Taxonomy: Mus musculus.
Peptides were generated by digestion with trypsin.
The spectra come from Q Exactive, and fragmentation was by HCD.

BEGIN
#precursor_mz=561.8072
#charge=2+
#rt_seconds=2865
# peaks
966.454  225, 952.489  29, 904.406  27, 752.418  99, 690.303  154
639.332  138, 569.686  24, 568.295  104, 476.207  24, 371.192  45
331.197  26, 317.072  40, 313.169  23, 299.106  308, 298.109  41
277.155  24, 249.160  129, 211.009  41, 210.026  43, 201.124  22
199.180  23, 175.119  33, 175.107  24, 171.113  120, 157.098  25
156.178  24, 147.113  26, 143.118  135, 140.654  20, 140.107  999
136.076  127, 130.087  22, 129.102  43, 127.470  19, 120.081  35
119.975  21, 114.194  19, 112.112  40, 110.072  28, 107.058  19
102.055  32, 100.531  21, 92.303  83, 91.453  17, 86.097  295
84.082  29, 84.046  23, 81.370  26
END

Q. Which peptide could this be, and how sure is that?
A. GLEALAANHAR [high]

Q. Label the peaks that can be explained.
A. 84.046 -> imm E-H2O; 86.097 -> imm L/I; 102.055 -> imm E; 110.072 -> imm H; 143.118 -> a2; 171.113 -> b2; 175.119 -> y1; 371.192 -> b4; 568.295 -> y5; 639.332 -> y6; 752.418 -> y7; 952.489 -> y9

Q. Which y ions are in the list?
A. y1, y5, y6, y7 and y9.

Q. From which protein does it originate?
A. Tyrosine--tRNA ligase, mitochondrial (Yars2, Q8BYL4), residues 142 to 152.